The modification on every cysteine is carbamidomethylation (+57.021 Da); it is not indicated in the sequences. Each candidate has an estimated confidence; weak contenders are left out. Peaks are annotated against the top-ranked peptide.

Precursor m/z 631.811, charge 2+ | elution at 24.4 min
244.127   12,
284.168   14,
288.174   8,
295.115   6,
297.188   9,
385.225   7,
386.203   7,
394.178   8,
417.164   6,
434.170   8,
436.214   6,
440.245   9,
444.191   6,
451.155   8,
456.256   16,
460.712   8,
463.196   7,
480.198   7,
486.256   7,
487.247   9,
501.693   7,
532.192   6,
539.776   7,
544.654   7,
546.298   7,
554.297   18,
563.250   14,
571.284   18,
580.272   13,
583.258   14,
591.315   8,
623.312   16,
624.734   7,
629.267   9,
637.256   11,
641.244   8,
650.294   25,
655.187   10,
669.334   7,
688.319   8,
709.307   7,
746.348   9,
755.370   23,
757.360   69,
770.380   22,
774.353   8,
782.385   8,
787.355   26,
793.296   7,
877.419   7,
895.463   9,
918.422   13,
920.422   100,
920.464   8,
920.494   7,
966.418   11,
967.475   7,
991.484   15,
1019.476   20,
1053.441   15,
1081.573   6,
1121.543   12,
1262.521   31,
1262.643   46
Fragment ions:
y7: 920.42
y6: 757.36
y8: 1019.48
y5: 571.28
y4: 456.26
y2: 284.17
b3: 244.13
y7 2+: 460.71
y3: 385.23
Match: AATVYWDATHK, probability 0.99
PTMs: none; Molecular formula: C58H83N15O17; Monoisotopic mass: 1261.6091 Da; Matched intensity: 30%; Bond coverage: 7 of 10; Observed mass: 1261.607 Da

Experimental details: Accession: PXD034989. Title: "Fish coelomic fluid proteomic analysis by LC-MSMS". The peptides result from digestion with trypsin. The instrument in this experiment was timsTOF Pro.